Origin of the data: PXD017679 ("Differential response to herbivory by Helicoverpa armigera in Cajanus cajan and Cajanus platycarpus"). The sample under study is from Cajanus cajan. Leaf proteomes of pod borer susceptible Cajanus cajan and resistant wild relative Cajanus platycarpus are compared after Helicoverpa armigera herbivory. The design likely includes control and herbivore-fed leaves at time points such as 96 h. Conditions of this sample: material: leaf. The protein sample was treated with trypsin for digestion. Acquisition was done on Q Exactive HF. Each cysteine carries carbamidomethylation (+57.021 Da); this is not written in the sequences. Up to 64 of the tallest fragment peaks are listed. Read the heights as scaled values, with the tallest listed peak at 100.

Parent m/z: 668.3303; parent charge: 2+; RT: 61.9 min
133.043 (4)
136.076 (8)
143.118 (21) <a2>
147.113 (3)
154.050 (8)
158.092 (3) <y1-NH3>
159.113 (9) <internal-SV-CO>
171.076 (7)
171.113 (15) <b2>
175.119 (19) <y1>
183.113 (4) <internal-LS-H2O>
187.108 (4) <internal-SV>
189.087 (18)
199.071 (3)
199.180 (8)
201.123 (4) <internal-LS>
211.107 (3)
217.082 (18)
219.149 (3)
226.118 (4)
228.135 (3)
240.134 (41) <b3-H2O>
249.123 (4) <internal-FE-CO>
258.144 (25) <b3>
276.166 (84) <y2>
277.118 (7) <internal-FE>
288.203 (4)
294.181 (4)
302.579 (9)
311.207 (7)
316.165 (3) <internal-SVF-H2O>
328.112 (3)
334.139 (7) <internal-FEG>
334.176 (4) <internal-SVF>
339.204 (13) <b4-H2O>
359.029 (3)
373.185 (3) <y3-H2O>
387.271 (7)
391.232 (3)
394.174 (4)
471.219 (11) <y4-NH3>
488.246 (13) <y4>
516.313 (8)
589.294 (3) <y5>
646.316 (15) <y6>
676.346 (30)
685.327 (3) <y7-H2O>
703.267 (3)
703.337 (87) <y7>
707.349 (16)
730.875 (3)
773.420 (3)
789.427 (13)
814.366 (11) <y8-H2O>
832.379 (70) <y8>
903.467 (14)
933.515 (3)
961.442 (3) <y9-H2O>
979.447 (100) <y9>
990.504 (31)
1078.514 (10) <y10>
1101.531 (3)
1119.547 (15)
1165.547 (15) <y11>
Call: GLSVFEGGTPDTR [near certain]
Modifications: none; Elemental formula: C57H90N16O21; Monoisotopic mass: 1334.6466 Da; Mass error: -0.4 ppm; Share of listed intensity explained: 69%; Bonds covered: 10 of 12; From protein: Alpha-amylase (KK1_027257, A0A151S7Y0); Species: Cajanus cajan; Neutral mass: 1334.646 Da; Order taken from the database: G1-L2, P10-D11
Looks chimeric with: SEESNLCEVLR, 2+, precursor 668.31. Ions: b2 217.08, y2 288.20, y3 387.27, y4 516.31, y5 676.35, y6 789.43, y7 903.47, y8 990.50, y9 1119.55